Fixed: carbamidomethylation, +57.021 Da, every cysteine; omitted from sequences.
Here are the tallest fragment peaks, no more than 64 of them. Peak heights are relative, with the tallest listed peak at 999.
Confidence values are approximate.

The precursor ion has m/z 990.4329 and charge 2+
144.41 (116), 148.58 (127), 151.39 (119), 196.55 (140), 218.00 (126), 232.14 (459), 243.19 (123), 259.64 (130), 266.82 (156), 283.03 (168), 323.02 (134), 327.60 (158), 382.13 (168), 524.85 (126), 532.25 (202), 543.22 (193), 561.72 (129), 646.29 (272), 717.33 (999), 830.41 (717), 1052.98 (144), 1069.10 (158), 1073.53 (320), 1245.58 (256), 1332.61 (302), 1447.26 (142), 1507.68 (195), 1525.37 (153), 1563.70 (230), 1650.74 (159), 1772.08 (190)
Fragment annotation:
232.14,y2
532.25,y5
646.29,y6
717.33,y7
830.41,y8
1073.53,y11
1245.58,y13
1332.61,y14
1563.70,y17
1650.74,y18
543.22,b7-H2O
Assignment: GSQGSGSSSGDSGVIANGQDGR, probability 0.90
PTMs: none | Matched intensity: 59% | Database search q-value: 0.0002 | Taxon: Sparus aurata | Precursor neutral mass: 1978.851 Da

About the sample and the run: The specimen is from Sparus aurata. Protease used: trypsin. Acquired on Q Exactive.